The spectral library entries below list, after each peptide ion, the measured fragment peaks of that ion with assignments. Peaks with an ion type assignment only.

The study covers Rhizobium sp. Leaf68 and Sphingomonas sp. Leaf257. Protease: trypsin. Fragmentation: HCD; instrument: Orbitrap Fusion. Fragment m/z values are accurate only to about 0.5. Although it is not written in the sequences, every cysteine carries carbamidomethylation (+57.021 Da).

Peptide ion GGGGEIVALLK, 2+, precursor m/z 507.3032
115.06|379 [b2+];
129.19|118 [y1-H2O+];
130.11|158 [y1-NH3+];
147.09|323 [y1+];
172.00|137 [b3+];
201.08|135 [a4+];
229.00|116 [b4+];
242.16|66 [y2-H2O+];
260.22|343 [y2+];
328.77|101 [y6++];
340.16|235 [b5-H2O+];
358.13|112 [b5+];
373.33|234 [y3+];
426.23|95 [y4-H2O+];
444.34|627 [y4+];
445.35|38 [y4+ M+1];
453.19|85 [b6-H2O+];
498.41|141 [prec-H2O++];
543.43|999 [y5+];
544.36|74 [y5+ M+1];
552.34|28 [b7-H2O+];
623.28|43 [b8-H2O+];
656.52|910 [y6+];
657.48|135 [y6+ M+1];
754.35|28 [b9+];
767.51|57 [y7-H2O+];
785.54|214 [y7+];
842.51|177 [y8+];
843.51|28 [y8+ M+1];
899.58|90 [y9+]
Probability: 0.99

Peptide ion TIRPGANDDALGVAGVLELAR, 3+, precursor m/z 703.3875
175.10|132 [y1+];
187.16|93 [a2+];
215.18|43 [b2+];
246.15|92 [y2+];
359.28|140 [y3+];
371.23|115 [b3+];
470.80|171 [b9++];
488.34|303 [y4+];
489.27|59 [y4+ M+1];
497.45|106 [b10-H2O++ or a5+];
506.44|396 [b10++];
562.90|248 [b11++];
582.53|175 [b12-H2O++];
591.45|619 [b12++];
601.39|460 [y5+];
602.31|130 [y5+ M+1];
632.03|82 [b13-H2O++ or y19+++];
641.04|291 [b13++];
676.61|162 [b14++];
697.43|619 [prec-H2O+++];
700.52|178 [y6+];
754.52|46 [b16++];
757.49|999 [y7+];
758.48|279 [y7+ M+1];
828.55|801 [y8+];
829.51|290 [y8+ M+1];
927.59|81 [y9+];
928.53|43 [y9+ M+1];
940.52|107 [b9+];
984.64|367 [y10+];
1011.53|280 [b10+];
1012.55|85 [b10+ M+1];
1124.61|46 [b11+]
Probability: 0.99